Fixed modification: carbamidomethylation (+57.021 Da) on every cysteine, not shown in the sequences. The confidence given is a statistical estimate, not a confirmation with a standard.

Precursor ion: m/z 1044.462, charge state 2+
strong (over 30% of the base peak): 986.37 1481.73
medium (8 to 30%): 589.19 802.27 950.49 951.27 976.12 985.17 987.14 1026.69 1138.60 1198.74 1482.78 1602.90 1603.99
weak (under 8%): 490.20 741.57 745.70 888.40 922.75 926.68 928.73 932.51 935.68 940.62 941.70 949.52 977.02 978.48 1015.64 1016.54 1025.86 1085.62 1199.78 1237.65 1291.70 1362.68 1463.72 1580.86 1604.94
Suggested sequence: NEYTVPFVCGCRDLGEAT
Confidence in the match: almost certain
Runners-up: none
Mods: only the fixed ones | Molecular formula: C88H134N24O31S2 | Matched intensity: 47% | Bonds covered: 6 of 17 | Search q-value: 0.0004
Peaks accounted for: 1481.73 -> y13+, 589.19 -> b5-H2O+, 1482.78 -> y13+ M+1, 976.12 -> b17-H2O++, 985.17 -> b17++, 1138.60 -> y10+, 950.49 -> b8+, 949.52 -> b16++, 932.51 -> b8-H2O+, 978.48 -> y9+, 741.57 -> y13++, 1463.72 -> y13-H2O+, 1237.65 -> y11+

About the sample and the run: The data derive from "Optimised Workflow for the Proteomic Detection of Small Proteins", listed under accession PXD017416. The origin of the sample is Bacillus subtilis subsp. subtilis str. 168. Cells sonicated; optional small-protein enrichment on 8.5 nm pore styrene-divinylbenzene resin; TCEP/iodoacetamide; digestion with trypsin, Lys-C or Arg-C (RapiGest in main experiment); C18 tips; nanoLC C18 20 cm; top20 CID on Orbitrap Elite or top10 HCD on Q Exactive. The sample: strain: 168 trp+; material: cells (intracellular proteins); extract: Lys-C digest; method: LTQ Orbitrap Elite, CID. The sample was digested using trypsin. Precursor fragmentation: CID. MS2 resolution: low (0.5 m/z tolerance).